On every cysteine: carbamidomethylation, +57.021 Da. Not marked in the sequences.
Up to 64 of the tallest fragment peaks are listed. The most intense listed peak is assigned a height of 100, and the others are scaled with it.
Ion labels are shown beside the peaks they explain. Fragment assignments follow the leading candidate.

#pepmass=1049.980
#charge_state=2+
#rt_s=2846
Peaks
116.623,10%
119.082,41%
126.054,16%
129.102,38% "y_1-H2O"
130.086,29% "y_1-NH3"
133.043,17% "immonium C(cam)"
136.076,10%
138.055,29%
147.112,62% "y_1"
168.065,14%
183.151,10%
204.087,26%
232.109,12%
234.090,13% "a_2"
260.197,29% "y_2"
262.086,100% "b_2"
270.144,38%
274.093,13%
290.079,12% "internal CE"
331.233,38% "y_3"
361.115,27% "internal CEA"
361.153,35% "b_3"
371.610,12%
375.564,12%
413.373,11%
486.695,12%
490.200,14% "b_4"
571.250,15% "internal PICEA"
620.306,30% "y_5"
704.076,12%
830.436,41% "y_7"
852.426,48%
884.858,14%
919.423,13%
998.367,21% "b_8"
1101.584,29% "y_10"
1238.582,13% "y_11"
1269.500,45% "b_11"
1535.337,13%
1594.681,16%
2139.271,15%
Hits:
  TCVEQGWDSALPICEALK with a sodium ion in place of a proton (+21.982 Da); the site is not settled - good
Protein: Complement factor H (LOC106595673, A0ABM3CBC1); Location: 130-147

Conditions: The sample analysed here came from Salmo salar. The proteins had been digested by trypsin. Fragmentation by HCD; spectra measured on Q Exactive.